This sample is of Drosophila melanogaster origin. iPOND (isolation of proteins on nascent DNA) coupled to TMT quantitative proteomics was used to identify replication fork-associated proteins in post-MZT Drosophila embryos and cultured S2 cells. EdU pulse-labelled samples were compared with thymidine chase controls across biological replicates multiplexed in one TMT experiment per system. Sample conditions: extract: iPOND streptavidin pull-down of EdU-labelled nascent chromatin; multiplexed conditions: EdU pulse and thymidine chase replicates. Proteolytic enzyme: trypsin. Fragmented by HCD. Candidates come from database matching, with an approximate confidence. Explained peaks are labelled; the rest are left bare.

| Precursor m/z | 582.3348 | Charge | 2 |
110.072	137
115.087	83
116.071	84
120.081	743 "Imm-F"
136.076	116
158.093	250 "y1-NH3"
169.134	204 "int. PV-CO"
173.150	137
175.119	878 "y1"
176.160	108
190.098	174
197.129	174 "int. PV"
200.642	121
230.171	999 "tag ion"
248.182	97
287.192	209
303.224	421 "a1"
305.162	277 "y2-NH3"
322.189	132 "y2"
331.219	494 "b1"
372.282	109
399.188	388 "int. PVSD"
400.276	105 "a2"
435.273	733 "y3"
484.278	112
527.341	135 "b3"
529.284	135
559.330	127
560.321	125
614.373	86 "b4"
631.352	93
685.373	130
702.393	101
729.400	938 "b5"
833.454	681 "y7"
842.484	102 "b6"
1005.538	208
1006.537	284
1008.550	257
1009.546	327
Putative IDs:
1. [TMT6plex]-TPVSDIFR (very high, 99%)
Mods: a TMT 6/10/11-plex tag on the N-terminus
Monoisotopic mass: 1162.6549 Da
Precursor error: +0.1 ppm
Matched intensity: 70%
Bond coverage: 6 of 7
Taxon: Drosophila melanogaster
Observed mass: 1162.655 Da